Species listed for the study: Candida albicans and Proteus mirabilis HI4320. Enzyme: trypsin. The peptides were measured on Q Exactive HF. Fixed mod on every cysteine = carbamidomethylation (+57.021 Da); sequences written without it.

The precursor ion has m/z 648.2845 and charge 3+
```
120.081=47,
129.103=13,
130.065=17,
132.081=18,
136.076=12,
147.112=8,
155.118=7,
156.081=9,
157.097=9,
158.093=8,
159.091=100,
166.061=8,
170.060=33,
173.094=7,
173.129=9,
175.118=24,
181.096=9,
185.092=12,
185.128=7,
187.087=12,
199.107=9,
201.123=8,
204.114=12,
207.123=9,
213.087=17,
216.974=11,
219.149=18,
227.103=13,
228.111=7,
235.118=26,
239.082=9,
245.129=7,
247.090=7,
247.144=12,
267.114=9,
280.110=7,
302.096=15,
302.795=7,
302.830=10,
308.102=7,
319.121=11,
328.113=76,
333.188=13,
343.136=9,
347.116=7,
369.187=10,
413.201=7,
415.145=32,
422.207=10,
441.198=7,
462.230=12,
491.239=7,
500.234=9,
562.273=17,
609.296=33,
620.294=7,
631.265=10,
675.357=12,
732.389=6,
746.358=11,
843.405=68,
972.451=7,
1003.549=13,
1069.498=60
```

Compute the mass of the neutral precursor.
1941.832 Da, calculated as (m/z − 1.00728) × 3.

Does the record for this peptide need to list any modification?
No, none.

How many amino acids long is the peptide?
16 amino acid residues.

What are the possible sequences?
WCSPDDLPEPHFEASR
Confidence in the match: almost certain, 99%

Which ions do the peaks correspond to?
120.081 imm(F); 157.097 int SP-CO; 158.093 y1-NH3; 159.091 imm(W); 175.118 y1; 185.092 int SP; 199.107 int PE-CO; 207.123 int PH-CO; 213.087 int PD; 227.103 int PE; 235.118 int PH; 319.121 a2; 328.113 int PDD; 333.188 y3; 347.116 b2; 413.201 y7-H2O++; 415.145 int SPDD; 422.207 y7++; 441.198 int PDDL; 462.230 y4; 609.296 y5; 746.358 y6; 843.405 y7; 972.451 y8; 1069.498 y9

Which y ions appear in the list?
y1, y3, y4, y5, y6, y7, y8 and y9.

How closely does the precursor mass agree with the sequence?
m/z calculated: 648.2845. Resulting error: +0.1 ppm.